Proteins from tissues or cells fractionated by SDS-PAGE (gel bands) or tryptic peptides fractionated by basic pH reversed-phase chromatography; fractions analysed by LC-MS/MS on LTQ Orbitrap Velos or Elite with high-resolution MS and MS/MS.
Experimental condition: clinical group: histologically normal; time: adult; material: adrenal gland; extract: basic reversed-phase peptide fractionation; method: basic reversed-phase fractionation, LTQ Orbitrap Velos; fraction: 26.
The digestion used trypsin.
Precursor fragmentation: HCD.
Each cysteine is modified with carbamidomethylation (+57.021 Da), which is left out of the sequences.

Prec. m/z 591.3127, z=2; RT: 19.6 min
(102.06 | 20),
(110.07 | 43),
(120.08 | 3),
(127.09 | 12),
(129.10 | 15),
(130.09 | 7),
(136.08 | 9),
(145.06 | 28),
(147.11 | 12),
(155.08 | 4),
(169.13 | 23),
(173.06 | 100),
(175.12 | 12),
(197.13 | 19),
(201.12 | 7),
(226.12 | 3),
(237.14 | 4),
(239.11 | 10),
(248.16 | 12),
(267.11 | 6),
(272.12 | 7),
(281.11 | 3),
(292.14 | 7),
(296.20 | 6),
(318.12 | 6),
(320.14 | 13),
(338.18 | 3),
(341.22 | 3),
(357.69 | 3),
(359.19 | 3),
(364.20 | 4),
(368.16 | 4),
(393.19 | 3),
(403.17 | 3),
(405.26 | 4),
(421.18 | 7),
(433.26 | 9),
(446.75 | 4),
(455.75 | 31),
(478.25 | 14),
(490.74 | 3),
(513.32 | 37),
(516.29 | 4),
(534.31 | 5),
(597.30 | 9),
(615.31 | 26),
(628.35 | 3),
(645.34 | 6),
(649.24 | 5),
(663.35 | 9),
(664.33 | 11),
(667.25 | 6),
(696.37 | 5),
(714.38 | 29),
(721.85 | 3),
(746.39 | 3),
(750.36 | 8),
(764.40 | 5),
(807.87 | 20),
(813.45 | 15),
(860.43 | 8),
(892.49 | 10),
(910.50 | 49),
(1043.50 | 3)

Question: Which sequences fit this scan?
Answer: (+43.01)-EVPVVHTETK
Estimated probability: 0.99
Close rivals: n/a

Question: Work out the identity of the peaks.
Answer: 102.06 (imm(E)), 110.07 (imm(H)), 129.10 (y1-H2O), 130.09 (y1-NH3), 145.06 (a1), 147.11 (y1), 169.13 (int(VP-CO)), 173.06 (b1), 197.13 (int(VP)), 237.14 (int(VH)), 239.11 (int(HT)), 248.16 (y2), 272.12 (b2), 296.20 (int(VPV)), 338.18 (int(VHT)), 357.69 (y6 2+), 359.19 (y3-H2O), 368.16 (int(HTE)), 433.26 (int(PVVH)), 446.75 (y8-H2O 2+), 455.75 (y8 2+), 478.25 (y4), 534.31 (int(PVVHT)), 597.30 (y5-H2O), 615.31 (y5), 663.35 (int(PVVHTE)), 696.37 (y6-H2O), 714.38 (y6), 813.45 (y7), 892.49 (y8-H2O), 910.50 (y8)

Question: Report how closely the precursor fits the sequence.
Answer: The mass error is +1.7 ppm, as the calculated m/z is 591.3117.

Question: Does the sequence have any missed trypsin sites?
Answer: No missed cleavages.

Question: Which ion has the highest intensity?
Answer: m/z 173.06 is labelled b1, which refers to the first residue (E), charge 1+.